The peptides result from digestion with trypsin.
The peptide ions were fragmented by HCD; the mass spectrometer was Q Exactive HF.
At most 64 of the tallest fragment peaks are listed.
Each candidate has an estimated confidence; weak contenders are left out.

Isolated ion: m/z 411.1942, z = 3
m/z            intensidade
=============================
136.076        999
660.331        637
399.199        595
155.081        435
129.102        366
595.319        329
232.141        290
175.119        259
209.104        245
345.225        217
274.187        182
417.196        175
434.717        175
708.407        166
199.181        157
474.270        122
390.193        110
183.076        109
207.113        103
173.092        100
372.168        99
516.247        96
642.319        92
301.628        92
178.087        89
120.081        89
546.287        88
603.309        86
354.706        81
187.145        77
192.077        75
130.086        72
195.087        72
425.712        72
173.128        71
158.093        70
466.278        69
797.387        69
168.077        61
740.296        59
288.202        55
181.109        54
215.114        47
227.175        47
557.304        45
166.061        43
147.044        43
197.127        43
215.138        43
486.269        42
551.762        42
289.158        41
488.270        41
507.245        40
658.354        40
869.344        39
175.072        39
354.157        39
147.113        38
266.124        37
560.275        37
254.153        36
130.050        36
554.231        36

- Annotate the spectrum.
  * 136.076 = immonium Y
* 158.093 = y1-NH3
* 173.092 = a2
* 175.119 = y1
* 181.109 = int. AH-CO
* 183.076 = b2-H2O
* 195.087 = int. HG
* 209.104 = int. AH
* 215.114 = y2-NH3
* 232.141 = y2
* 266.124 = int. AHG
* 345.225 = y3
* 372.168 = int. YAH
* 390.193 = y7-H2O²⁺
* 399.199 = y7²⁺
* 425.712 = y8-H2O²⁺
* 434.717 = y8²⁺
* 474.270 = y4
* 507.245 = y9-H2O²⁺
* 516.247 = y9²⁺
* 551.762 = y10²⁺
* 554.231 = b5-H2O
* 603.309 = y5
* 642.319 = y6-H2O
* 660.331 = y6
* 740.296 = b7-H2O
* 797.387 = y7
* 869.344 = b8-H2O

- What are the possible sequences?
  EAYAHGEELGR, probability 0.99

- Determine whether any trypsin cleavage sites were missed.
  No site was missed.

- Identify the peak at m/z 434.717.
  The peak at m/z 434.717 is the ion y8²⁺, which here means the last 8 residues (AHGEELGR), charge 2+.

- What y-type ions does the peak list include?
  y1, y2, y3, y4, y5, y6, y7, y8, y9 and y10.

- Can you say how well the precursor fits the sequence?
  m/z calculated: 411.1949. Resulting error: -1.7 ppm.